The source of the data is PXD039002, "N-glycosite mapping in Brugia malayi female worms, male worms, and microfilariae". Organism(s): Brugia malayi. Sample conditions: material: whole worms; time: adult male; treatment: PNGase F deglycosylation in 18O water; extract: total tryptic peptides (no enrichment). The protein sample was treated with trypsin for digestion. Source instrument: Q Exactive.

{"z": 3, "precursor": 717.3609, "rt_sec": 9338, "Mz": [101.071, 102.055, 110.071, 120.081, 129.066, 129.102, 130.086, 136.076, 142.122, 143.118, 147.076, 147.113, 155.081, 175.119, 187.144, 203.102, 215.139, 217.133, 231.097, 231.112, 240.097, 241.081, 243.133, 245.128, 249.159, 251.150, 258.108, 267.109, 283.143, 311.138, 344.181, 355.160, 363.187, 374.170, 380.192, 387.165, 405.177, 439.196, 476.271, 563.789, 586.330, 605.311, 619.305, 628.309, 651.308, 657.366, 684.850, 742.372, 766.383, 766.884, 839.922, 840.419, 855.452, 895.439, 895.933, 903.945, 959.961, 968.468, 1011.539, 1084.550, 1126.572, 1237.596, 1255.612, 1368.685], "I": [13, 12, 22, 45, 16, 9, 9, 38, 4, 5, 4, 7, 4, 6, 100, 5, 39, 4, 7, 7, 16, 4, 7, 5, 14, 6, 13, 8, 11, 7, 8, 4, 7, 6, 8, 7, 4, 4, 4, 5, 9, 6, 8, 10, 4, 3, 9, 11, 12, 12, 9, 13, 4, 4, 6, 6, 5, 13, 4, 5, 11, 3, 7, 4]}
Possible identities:
1. TLEQFYIEDGVLHEISEK - 0.99
Modified residues: none
Error: +1.4 ppm
Backbone bonds with an ion: 14 of 17
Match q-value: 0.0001
Order not fixed by the main ion series: T1-L2, G10-V11, S16-E17
Peak annotations: {"101.07": "Imm-Q", "102.06": "Imm-E", "110.07": "Imm-H", "120.08": "Imm-F", "129.10": "y1-H2O", "130.09": "y1-NH3", "136.08": "Imm-Y", "147.11": "y1", "187.14": "a2", "215.14": "b2", "240.10": "internal EQ-H2O", "243.13": "internal LE", "251.15": "internal LH", "258.11": "internal EQ", "267.11": "internal HE", "283.14": "internal FY-CO", "311.14": "internal FY", "344.18": "b3", "363.19": "y3", "380.19": "internal LHE", "387.17": "internal EQF-H2O", "405.18": "internal EQF", "439.20": "internal QFY", "476.27": "y4", "563.79": "y10^2", "605.31": "y5", "619.31": "b5", "628.31": "y11^2", "684.85": "y12^2", "742.37": "y6", "766.38": "y13^2", "766.88": "y13^2 M+1", "839.92": "y14^2", "840.42": "y14^2 M+1", "855.45": "y7", "903.95": "y15^2", "959.96": "y16-NH3^2", "968.47": "y16^2", "1011.54": "y9", "1126.57": "y10", "1237.60": "y11-H2O", "1255.61": "y11", "1368.69": "y12"}